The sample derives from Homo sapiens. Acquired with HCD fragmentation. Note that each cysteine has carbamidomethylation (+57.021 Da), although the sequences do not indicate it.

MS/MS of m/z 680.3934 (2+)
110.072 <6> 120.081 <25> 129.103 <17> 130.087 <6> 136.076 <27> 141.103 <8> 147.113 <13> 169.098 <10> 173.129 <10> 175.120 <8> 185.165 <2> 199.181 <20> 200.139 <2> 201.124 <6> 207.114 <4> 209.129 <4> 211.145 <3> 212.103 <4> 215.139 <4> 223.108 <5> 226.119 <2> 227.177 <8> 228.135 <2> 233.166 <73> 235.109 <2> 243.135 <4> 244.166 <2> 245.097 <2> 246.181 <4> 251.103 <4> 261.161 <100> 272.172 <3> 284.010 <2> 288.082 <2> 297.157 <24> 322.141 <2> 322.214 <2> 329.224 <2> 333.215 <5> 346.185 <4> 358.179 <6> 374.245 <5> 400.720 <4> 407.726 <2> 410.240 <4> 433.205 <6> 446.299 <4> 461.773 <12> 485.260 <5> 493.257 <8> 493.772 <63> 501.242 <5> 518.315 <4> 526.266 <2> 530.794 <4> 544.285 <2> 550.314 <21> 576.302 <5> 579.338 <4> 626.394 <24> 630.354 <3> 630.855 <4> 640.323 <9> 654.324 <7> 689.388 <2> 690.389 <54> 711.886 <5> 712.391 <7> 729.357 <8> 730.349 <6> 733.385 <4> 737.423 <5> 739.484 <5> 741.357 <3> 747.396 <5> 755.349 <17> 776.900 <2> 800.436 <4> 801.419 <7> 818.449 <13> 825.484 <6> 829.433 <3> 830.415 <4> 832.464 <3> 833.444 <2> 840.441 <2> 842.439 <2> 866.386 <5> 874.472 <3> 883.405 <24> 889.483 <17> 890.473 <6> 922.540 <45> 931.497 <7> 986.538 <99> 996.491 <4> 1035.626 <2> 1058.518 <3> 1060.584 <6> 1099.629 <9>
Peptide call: FLLPAQPM(ox)ISVK
ID confidence: 0.99
Runners-up: n/a
Modified residues: oxidation on M8; Chemical formula: C64H106N14O16S; Monoisotopic mass: 1358.7632 Da; Mass error: +6.7 ppm; Matched intensity: 72%; Bond coverage: 9 of 11; Organism: Homo sapiens; Measured neutral mass: 1358.772 Da; Stretches of unproven order: F1-L2, P7-M8
Fragment annotation:
ion	m/z
Imm-F	120.081
y1-H2O	129.103
y1-NH3	130.087
internal PA-CO	141.103
y1	147.113
internal PA	169.098
internal IS-CO	173.129
internal LL-CO	199.181
internal IS	201.124
internal LP	211.145
internal QP	226.119
internal LL	227.177
a2	233.166
internal PM(ox)	245.097
y2	246.181
b2	261.161
internal PAQ	297.157
y3	333.215
internal PM(ox)I	358.179
b3	374.245
y7-H2O++	400.720
internal LPAQ	410.240
y4	446.299
y9-CH4SO++	461.773
y9-NH3++	485.260
y9++	493.772
y10-CH4SO++	518.315
internal PM(ox)ISV	544.285
y10++	550.314
y6-CH4SO	626.394
y6	690.389
y7-H2O	800.436
y7-NH3	801.419
y7	818.449
y8-CH4SO	825.484
y8	889.483
y9-CH4SO	922.540
y9	986.538
y10-CH4SO	1035.626
y10	1099.629